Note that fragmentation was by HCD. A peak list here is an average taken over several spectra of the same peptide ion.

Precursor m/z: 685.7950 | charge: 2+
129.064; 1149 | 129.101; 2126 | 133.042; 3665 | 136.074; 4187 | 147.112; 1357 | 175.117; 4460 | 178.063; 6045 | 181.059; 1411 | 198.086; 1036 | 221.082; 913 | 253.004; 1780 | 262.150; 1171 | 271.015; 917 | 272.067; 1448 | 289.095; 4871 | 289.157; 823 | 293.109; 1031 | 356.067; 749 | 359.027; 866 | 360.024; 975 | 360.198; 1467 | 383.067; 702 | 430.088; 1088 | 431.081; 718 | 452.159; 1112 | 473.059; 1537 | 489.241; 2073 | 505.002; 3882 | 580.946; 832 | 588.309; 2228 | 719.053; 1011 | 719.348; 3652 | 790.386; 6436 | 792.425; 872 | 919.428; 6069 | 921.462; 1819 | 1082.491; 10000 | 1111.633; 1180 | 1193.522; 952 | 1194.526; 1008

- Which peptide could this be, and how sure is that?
  C(+57.02)QYEAMVEANR - almost certain, 99%

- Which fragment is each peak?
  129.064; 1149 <?> | 129.101; 2126 <?> | 133.042; 3665 <a1> | 136.074; 4187 <Imm-Y> | 147.112; 1357 <?> | 175.117; 4460 <y1> | 178.063; 6045 <?> | 181.059; 1411 <?> | 198.086; 1036 <?> | 221.082; 913 <?> | 253.004; 1780 <?> | 262.150; 1171 <?> | 271.015; 917 <?> | 272.067; 1448 <b2-NH3> | 289.095; 4871 <b2> | 289.157; 823 <?> | 293.109; 1031 <internal-YE> | 356.067; 749 <?> | 359.027; 866 <?> | 360.024; 975 <?> | 360.198; 1467 <y3> | 383.067; 702 <?> | 430.088; 1088 <?> | 431.081; 718 <?> | 452.159; 1112 <b3> | 473.059; 1537 <?> | 489.241; 2073 <y4> | 505.002; 3882 <?> | 580.946; 832 <?> | 588.309; 2228 <y5> | 719.053; 1011 <?> | 719.348; 3652 <y6> | 790.386; 6436 <y7> | 792.425; 872 <?> | 919.428; 6069 <y8> | 921.462; 1819 <?> | 1082.491; 10000 <y9> | 1111.633; 1180 <?> | 1193.522; 952 <y10-NH3> | 1194.526; 1008 <y10-NH3 iso1>

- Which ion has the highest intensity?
  The ion y9 gives the peak at m/z 1082.491; it corresponds to the last 9 residues (YEAMVEANR), charge 1+.

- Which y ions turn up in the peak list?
  y1, y3, y4, y5, y6, y7, y8 and y9.

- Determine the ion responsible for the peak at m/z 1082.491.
  The signal at m/z 1082.491 corresponds to y9, namely the last 9 residues (YEAMVEANR), charge 1+.

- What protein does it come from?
  Keratin, type I cuticular Ha2 (KRT32, Q14532), residues 270 to 280.